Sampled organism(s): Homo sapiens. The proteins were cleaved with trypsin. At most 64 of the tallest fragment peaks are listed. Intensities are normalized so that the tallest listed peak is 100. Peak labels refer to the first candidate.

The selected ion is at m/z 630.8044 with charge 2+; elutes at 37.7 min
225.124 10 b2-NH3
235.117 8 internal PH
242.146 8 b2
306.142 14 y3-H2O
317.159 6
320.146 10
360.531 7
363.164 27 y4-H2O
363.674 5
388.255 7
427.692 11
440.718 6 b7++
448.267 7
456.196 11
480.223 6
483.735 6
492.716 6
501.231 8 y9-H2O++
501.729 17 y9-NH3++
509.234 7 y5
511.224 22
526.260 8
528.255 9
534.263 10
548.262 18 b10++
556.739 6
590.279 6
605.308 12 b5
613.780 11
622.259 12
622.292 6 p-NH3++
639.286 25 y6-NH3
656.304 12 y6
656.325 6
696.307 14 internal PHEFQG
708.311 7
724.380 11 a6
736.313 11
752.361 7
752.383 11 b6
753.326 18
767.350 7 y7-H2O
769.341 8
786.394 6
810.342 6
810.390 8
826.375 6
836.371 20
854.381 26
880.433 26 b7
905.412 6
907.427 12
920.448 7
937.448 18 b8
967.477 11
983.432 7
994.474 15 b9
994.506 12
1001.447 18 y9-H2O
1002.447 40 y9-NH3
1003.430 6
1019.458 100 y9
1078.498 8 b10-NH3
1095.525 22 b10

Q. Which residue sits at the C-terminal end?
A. F = phenylalanine.

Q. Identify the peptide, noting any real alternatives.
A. LQPHEFQGGTF, 99%

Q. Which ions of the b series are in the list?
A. b2, b5, b6, b7, b8, b9 and b10.

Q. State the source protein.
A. Dihydrolipoyllysine-residue acetyltransferase component of pyruvate dehydrogenase complex, mitochondrial (DLAT, P10515), residues 553 to 563.